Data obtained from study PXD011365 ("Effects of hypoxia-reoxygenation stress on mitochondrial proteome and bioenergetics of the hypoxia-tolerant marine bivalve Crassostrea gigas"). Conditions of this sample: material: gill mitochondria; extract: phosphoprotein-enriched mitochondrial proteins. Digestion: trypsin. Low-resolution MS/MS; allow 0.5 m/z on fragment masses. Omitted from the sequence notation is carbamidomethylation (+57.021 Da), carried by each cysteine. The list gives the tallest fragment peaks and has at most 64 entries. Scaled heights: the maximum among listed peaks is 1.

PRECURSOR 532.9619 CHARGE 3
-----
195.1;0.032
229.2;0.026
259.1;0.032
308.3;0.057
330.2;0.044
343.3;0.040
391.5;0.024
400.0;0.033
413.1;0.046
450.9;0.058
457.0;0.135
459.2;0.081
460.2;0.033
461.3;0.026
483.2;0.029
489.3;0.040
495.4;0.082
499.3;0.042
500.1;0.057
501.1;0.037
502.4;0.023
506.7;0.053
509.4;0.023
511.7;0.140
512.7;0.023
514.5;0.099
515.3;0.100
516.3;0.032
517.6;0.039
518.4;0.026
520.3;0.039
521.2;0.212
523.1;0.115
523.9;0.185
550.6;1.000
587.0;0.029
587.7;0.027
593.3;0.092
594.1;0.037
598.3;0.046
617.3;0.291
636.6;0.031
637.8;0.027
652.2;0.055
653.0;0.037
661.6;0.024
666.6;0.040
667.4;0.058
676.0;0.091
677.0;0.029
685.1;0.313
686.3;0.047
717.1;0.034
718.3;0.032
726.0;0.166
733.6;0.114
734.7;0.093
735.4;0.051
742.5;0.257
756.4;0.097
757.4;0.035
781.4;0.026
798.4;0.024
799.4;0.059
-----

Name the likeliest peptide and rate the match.
1. IDNNKLTISGKHEK, probability 99%

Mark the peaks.
y3 413.1
y13³⁺ 495.4
y4-H2O 523.1
b11²⁺ 593.3
y5 598.3
y6 685.1
y6 iso1 686.3
b13²⁺ 726.0
y13²⁺ 742.5
y7 798.4
b7 799.4